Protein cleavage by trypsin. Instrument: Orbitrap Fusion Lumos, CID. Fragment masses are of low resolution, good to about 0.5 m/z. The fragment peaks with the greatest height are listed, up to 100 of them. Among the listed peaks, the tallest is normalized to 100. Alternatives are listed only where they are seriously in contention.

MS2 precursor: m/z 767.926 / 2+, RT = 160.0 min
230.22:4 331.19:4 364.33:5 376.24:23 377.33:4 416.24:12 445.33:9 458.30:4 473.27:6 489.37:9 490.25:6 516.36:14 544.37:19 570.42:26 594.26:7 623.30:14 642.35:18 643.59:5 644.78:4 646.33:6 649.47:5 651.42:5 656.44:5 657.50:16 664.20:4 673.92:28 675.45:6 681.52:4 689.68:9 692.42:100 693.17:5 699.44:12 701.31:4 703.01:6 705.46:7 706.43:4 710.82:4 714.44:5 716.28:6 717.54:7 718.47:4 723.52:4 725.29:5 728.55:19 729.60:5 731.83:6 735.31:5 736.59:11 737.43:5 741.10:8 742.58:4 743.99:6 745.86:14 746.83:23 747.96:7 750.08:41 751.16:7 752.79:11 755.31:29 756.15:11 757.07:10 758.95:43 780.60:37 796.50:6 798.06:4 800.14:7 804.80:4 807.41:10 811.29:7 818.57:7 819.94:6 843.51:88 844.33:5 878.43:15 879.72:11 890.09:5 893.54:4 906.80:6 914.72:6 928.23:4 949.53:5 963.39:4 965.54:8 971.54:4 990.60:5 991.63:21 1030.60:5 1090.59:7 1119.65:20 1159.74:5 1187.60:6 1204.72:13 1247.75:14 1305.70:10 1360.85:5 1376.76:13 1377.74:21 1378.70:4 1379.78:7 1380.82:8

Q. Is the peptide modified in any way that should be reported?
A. Yes. On the peptide: a TMT 6/10/11-plex tag on the N-terminus.

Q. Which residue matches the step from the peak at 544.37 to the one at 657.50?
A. The match is leucine or isoleucine (L/I): gap 113.13, residue mass 113.08.

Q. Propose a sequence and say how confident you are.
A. [+229.1629]-TNVLADFEQLR
Conf.: 99%

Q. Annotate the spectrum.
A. b1+ (331.19); y3+ (416.24); b2+ (445.33); a3+ (516.36); b3+ (544.37); b4+ (657.50); y5-NH3+ (675.45); y5+ (692.42); b5+ (728.55); b5+ M+1 (729.60); precursor-H2O++ (758.95); y6+ (807.41); b6+ (843.51); b6+ M+1 (844.33); y7+ (878.43); b7+ (990.60); y8+ (991.63); y9+ (1090.59); b8+ (1119.65); y10+ (1204.72); b9+ (1247.75); b10+ (1360.85)

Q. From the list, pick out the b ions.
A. b1, b2, b3, b4, b5, b6, b7, b8, b9 and b10.